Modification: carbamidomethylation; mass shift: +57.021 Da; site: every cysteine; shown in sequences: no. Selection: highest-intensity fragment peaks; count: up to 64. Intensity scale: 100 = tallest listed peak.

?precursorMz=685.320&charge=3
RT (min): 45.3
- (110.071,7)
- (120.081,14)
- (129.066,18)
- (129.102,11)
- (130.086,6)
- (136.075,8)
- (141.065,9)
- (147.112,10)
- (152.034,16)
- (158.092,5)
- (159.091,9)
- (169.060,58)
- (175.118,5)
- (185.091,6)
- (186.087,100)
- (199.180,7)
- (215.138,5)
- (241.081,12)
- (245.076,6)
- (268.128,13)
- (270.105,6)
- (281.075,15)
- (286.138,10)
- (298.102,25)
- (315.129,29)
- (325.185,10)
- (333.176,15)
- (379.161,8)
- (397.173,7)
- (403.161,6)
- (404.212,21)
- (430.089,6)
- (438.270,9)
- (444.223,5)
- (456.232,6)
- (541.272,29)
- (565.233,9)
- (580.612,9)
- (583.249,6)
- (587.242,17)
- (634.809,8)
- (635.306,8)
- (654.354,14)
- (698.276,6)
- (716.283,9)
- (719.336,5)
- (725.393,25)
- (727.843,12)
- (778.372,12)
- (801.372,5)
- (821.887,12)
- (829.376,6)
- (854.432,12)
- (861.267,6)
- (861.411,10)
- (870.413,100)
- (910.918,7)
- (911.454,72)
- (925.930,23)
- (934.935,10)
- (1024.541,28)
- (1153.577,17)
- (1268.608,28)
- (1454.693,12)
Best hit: GQEPSTWDELGEALHAGEK
ID confidence: 0.99
Formula: C88H132N24O33
Backbone bonds with an ion: 16 of 18
Order not shown by the fragments: G1-Q2, G17-E18
Peak assignments:
186.087 b2
870.413 y16++
911.454 y9
169.060 b2-NH3
541.272 y5
315.129 b3
1268.608 y12
1024.541 y10
725.393 y7
298.102 b3-NH3
925.930 y17-H2O++
404.212 y4
129.066 int AG
1153.577 y11
587.242 int PSTWD
333.176 y3
654.354 y6
268.128 int PST-H2O
821.887 y15++
778.372 y14++
1454.693 y13
727.843 y13++
854.432 y8
129.102 y1-H2O
147.112 y1
286.138 int PST
934.935 y17++
861.411 y16-H2O++
159.091 imm. W
580.612 y16+++
716.283 int PSTWDE
635.306 y12++ isotope
634.809 y12++
110.071 imm. H
245.076 int DE
130.086 y1-NH3
185.091 int PS
456.232 y9++
403.161 int TWD
719.336 y13-NH3++
158.092 a2

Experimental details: The origin of the sample is Homo sapiens. Fragmented by HCD.